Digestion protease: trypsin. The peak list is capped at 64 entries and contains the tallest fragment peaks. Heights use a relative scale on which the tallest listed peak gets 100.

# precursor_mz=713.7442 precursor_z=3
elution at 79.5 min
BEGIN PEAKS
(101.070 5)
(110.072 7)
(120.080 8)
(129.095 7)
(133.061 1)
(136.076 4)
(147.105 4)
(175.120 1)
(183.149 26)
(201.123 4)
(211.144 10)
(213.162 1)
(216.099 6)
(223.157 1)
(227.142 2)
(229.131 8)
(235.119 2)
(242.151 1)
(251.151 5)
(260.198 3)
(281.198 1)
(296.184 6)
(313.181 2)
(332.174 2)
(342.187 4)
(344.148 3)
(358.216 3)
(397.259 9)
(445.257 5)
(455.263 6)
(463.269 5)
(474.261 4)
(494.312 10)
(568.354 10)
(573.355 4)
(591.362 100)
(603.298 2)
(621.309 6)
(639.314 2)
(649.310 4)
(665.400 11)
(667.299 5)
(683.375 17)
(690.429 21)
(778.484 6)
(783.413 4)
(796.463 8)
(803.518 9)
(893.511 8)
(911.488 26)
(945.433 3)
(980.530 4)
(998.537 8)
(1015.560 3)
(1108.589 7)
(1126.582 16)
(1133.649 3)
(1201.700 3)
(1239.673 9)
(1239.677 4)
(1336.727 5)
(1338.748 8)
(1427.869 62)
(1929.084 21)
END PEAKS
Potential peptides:
1. PIPPFLLDLDSQLVPPHLK, 0.99
Modifications: none | Molecular formula: C103H163N23O26 | Calculated monoisotopic mass: 2138.2140 Da | Explained intensity: 58% | Cleavages seen: 11 of 18 | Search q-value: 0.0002 | Observed mass: 2138.211 Da | Residues the ladder does not order: P1-I2, P3-L6, D10-Q12, L18-K19
Fragment matches: 260.198 y(2)+ | 397.259 y(3)+ | 494.312 y(4)+ | 591.362 y(5)+ | 296.184 y(5)++ | 690.429 y(6)+ | 803.518 y(7)+ | 1133.649 y(10)+ | 1929.084 y(17)+ | 211.144 b(2)+ | 665.400 b(6)+ | 778.484 b(7)+ | 893.511 b(8)+ | 1336.727 b(12)+ | 183.149 a(2)+ | 213.162 internal-LV | 216.099 internal-SQ | 223.157 internal-HL-CO | 235.119 internal-PH | 242.151 internal-QL | 251.151 internal-HL | 332.174 internal-PPH | 344.148 internal-DLD | 358.216 internal-PFL | 445.257 internal-PPHL | 455.263 internal-IPPF | 568.354 internal-PPFLL | 683.375 internal-PPFLLD | 101.070 immonium Q | 110.072 immonium H | 120.080 immonium F